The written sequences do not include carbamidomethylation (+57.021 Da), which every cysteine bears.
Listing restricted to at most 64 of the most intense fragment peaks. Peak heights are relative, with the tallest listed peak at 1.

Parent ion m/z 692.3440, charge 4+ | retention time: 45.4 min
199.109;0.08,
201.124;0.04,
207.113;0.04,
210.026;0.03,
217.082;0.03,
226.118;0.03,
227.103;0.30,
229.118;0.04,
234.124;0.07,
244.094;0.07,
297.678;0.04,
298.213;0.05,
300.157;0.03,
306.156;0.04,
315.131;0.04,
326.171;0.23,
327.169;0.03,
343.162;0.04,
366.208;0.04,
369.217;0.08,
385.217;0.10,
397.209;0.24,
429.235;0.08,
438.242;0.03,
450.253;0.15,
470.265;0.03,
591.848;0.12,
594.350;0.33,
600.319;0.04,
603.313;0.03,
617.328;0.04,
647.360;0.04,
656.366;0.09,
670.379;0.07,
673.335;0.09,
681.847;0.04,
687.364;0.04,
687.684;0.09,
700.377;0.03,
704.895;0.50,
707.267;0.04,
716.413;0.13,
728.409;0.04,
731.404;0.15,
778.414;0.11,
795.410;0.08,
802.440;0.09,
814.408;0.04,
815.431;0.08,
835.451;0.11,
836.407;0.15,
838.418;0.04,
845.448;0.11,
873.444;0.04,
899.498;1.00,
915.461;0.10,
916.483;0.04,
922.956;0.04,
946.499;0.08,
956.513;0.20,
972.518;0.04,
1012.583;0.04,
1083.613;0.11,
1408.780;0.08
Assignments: y5+ = 594.350, y5++ = 297.678, y6+ = 731.404, y6++ = 366.208, y7+ = 802.440, y8+ = 899.498, y8++ = 450.253, y9+ = 1012.583, y10+ = 1083.613, y11++ = 591.848, y12++ = 656.366, y13+ = 1408.780, y13++ = 704.895, y13+++ = 470.265, y15++ = 835.451, y12-H2O++ = 647.360, b7-H2O+ = 707.267, internal-PE-CO = 199.109, internal-EV-CO = 201.124, internal-PE = 227.103, internal-EV = 229.118, internal-EVA = 300.157, internal-PAH = 306.156, internal-PEV = 326.171, internal-PEVA = 397.209
Match: YSDNGTSVSSVNFPEVALPAHPGKHR
ID confidence: probable, 90%
Not ruled out: none
Intensity explained: 61% | Backbone bonds with an ion: 10 of 25 | Precursor neutral mass: 2765.347 Da

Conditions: Protease for the digest: trypsin. Acquired on Q Exactive HF with HCD.